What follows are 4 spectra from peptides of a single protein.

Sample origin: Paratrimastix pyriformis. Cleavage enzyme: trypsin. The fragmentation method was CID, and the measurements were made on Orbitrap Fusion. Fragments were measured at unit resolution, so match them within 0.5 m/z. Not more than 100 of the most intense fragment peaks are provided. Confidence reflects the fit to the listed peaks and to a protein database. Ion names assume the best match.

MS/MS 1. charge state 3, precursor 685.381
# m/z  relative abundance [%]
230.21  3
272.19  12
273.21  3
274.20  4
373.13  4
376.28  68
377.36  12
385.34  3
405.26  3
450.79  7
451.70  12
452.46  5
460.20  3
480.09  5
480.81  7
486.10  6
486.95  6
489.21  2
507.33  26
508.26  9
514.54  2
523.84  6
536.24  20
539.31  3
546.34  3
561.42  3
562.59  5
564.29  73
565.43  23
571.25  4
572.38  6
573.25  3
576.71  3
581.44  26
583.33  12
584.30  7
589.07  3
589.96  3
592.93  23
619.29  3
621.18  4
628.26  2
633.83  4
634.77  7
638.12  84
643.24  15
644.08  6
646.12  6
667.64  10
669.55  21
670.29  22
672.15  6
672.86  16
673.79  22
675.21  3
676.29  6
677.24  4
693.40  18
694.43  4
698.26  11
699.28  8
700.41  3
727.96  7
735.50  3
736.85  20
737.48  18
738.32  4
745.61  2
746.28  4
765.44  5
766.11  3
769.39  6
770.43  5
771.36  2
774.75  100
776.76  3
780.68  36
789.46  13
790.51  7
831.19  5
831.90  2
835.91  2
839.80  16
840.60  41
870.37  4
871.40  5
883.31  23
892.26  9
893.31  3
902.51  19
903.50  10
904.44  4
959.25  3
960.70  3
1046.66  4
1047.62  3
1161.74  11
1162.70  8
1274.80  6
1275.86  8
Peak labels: 376.28: y1 +K[+229.1629]; 507.33: y2 +M; 564.29: y3 +G; 693.40: y4 +E; 561.42: b3 +[+229.1629]-AFL; 789.46: b5 +DL; 902.51: b6 +L; 1046.66: b8 +GS; 523.84: b8 2+; 1161.74: b9 +D; 581.44: b9 2+; 1274.80: b10 +L; 638.12: b10 2+; 774.75: b13 2+ +SEG; 839.80: b14 2+ +M; 546.34: y3-H2O; 736.85: b12-H2O 2+; 672.86: b11-H2O 2+ or b11-NH3 2+; 377.36: y1 isotope; 508.26: y2 isotope; 565.43: y3 isotope; 694.43: y4 isotope; 790.51: b5 isotope; 903.50: b6 isotope; 1162.70: b9 isotope
Assignment: [+229.1629]-AFLDLLGSDLSEGMK[+229.1629], probability 99%

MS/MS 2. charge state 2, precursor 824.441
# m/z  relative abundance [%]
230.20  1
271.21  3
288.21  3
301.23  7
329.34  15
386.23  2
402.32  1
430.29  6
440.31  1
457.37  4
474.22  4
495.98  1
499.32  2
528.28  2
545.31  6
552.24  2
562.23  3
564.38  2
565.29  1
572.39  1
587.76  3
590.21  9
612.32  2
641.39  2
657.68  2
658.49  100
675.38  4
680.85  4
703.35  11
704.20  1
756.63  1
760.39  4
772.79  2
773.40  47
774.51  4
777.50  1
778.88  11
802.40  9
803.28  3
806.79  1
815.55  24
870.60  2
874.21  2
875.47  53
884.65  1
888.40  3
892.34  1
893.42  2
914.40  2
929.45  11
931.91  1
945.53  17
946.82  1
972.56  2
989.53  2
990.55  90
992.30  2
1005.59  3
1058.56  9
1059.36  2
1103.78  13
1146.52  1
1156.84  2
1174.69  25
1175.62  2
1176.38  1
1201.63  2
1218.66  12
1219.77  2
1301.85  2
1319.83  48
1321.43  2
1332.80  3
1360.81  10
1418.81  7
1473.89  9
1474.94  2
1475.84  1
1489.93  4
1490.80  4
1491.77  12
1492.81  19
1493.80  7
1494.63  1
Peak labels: 288.21: y2 +IR; 474.22: y3 +W; 545.31: y4 +A; 658.49: y5 +I; 773.40: y6 +D; 888.40: y7 +D; 945.53: y8 +G; 1058.56: y9 +L; 1218.66: y10 +C[+57.0215]; 1319.83: y11 +T; 329.34: b1 +[+229.1629]-V; 430.29: b2 +T; 590.21: b3 +C[+57.0215]; 703.35: b4 +L; 760.39: b5 +G; 875.47: b6 +D; 990.55: b7 +D; 1103.78: b8 +I; 1174.69: b9 +A; 1360.81: b10 +W; 1473.89: b11 +I; 271.21: y2-NH3; 457.37: y3-NH3; 1201.63: y10-NH3; 301.23: a1; 562.23: a3; 675.38: a4; 1332.80: a10; 815.55: precursor-H2O 2+; 704.20: b4 isotope; 774.51: y6 isotope; 1175.62: b9 isotope; 1219.77: y10 isotope; 1474.94: b11 isotope
Assignment: [+229.1629]-VTC[+57.0215]LGDDIAWIR, probability 99%

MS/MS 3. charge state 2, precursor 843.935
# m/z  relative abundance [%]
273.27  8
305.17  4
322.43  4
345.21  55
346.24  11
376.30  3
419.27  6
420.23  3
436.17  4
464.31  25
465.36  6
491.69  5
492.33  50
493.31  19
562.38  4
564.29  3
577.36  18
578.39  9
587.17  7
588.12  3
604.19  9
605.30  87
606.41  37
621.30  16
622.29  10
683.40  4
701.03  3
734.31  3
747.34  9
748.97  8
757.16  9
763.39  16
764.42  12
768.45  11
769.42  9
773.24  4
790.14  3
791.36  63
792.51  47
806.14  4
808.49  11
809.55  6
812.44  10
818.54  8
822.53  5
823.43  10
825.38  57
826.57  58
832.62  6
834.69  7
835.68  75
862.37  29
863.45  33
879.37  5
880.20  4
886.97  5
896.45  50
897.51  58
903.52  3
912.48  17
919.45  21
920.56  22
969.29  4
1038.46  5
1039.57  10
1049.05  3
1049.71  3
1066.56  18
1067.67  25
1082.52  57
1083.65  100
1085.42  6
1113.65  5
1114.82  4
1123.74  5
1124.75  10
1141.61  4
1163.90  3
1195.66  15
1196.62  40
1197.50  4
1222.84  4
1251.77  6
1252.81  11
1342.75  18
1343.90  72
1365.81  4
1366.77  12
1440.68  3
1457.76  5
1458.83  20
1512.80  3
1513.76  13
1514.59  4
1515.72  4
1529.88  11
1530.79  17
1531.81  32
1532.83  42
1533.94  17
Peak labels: 436.17: y3 +NFR; 564.29: y4 +Q; 621.30: y5 +G; 768.45: y6 +F; 825.38: y7 +G; 896.45: y8 +A; 1082.52: y9 +W; 1195.66: y10 +L; 1342.75: y11 +F; 345.21: b1 +[+229.1629]-D; 492.33: b2 +F; 605.30: b3 +L; 791.36: b4 +W; 862.37: b5 +A; 919.45: b6 +G; 1066.56: b7 +F; 1512.80: b11; 305.17: y2-NH3; 419.27: y3-NH3; 604.19: y5-NH3; 879.37: y8-NH3; 464.31: a2; 577.36: a3; 763.39: a4; 493.31: b2 isotope; 606.41: b3 isotope
Assignment: [+229.1629]-DFLWAGFGQNFR, probability 99%

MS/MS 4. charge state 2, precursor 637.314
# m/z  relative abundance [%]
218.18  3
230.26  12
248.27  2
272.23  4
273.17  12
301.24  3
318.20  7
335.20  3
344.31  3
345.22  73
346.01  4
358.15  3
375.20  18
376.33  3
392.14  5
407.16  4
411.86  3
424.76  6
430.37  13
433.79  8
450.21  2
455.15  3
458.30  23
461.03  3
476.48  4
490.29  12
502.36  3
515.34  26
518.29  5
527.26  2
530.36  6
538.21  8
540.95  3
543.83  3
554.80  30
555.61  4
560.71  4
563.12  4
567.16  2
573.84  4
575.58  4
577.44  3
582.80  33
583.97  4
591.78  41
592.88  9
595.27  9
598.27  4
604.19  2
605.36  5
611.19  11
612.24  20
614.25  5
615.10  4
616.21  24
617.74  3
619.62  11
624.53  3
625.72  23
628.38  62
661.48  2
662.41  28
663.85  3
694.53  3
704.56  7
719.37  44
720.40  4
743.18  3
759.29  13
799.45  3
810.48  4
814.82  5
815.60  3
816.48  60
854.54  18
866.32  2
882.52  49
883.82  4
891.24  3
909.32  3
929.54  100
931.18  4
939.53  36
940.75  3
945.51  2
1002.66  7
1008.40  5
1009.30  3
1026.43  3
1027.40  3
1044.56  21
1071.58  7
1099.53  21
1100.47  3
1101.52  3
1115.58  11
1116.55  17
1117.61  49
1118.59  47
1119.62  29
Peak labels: 335.20: y2 +C[+57.0215]R; 392.14: y3 +G; 612.24: y5 +GY; 759.29: y6 +F; 816.48: y7 +G; 929.54: y8 +L; 345.22: b1 +[+229.1629]-D; 458.30: b2 +L; 515.34: b3 +G; 662.41: b4 +F; 719.37: b5 +G; 882.52: b6 +Y; 939.53: b7 +G; 1099.53: b8 +C[+57.0215]; 375.20: y3-NH3; 538.21: y4-NH3; 595.27: y5-NH3; 430.37: a2; 1071.58: a8; 628.38: precursor-H2O 2+; 376.33: y3-NH3 isotope; 720.40: b5 isotope; 1100.47: b8 isotope
Assignment: [+229.1629]-DLGFGYGC[+57.0215]R, probability 99%

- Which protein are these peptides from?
  phosphoenolpyruvate carboxykinase (GTP) (PAPYR_1883, A0ABQ8UUK3).

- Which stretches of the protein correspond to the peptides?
  DLGFGYGCR (136-144), VTCLGDDIAWIR (366-377), DFLWAGFGQNFR (594-605), AFLDLLGSDLSEGMK (684-698).

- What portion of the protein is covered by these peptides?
  A total of 48 of 732 residues (7%).